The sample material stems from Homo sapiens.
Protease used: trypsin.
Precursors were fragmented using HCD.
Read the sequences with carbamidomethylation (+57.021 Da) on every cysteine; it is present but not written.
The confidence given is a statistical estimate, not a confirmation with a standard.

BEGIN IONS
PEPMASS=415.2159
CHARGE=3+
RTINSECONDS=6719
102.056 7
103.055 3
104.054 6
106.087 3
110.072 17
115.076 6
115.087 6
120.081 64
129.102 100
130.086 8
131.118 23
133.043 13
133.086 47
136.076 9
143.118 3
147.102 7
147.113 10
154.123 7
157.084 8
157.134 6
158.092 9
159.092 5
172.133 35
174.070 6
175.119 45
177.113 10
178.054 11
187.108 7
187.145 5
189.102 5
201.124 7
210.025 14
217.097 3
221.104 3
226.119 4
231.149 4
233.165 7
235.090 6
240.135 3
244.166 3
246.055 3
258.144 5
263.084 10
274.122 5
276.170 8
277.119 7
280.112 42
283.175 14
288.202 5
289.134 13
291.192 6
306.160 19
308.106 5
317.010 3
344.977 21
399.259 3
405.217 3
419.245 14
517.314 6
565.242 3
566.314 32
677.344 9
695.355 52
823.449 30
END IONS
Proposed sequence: LCFKEFIMR 99%
Mods: only the fixed ones
Monoisotopic mass: 1242.6253 Da
Precursor mass error: +0.4 ppm
Explained intensity: 38%
Bonds covered: 7 of 8
Source protein: Dedicator of cytokinesis protein 8 (DOCK8, Q8NF50)
Residues the ladder does not order: L1-C2
Peak assignments: {"120.081": "imm. F", "695.355": "y5", "175.119": "y1", "566.314": "y4", "823.449": "y6", "306.160": "y2", "419.245": "y3", "133.043": "imm. C(cam)", "289.134": "y2-NH3", "677.344": "y5-H2O", "158.092": "y1-NH3", "102.056": "imm. E", "104.054": "imm. M", "274.122": "b2", "405.217": "internal-FKE", "565.242": "internal-CFKE"}